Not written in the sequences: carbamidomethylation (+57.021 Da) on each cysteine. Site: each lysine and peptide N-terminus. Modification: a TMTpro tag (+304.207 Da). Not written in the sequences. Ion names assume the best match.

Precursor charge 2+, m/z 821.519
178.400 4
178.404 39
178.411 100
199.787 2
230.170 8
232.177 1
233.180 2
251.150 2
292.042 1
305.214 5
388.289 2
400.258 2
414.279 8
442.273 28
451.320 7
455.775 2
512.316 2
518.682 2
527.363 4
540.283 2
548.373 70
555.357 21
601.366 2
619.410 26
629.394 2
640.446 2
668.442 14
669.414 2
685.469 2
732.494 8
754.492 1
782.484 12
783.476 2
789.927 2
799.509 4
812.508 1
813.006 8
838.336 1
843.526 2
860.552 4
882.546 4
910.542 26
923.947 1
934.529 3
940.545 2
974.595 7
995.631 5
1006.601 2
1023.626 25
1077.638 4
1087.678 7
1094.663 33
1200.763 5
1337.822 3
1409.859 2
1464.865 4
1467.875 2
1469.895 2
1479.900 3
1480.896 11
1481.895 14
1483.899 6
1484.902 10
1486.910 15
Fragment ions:
305.214: cleaved tag
414.279: a1
442.273: b1
451.320: y1
455.775: b5^2
512.316: b6^2
527.363: a2
548.373: y2
555.357: b2
619.410: y3
640.446: a3
668.442: b3
732.494: y4
754.492: a4
782.484: b4
812.508: prec-H2O^2
813.006: prec-NH3^2
843.526: y5-NH3
860.552: y5
882.546: a5
910.542: b5
974.595: y6
995.631: a6
1006.601: b6-NH3
1023.626: b6
1077.638: b7-NH3
1087.678: y7
1094.663: b7
1200.763: y8
Best candidate: HLLNQIAPK, 99%
Mods: only the fixed ones; Chemical formula: C63[13C]14H130N16[15N]4O18; Matched intensity: 57%; Bond coverage: 8 of 8; Termini: one end was not made by the enzyme; Order not fixed by the main ion series: none

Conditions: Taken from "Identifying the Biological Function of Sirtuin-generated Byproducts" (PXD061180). The sample comes from Homo sapiens. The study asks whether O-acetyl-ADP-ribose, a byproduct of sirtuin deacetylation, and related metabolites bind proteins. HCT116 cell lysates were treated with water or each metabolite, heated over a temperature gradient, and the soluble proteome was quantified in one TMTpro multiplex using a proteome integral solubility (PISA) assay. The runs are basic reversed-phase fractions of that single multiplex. The protease here was trypsin. Peptides were fragmented with HCD and the spectra were recorded on Orbitrap Fusion Lumos.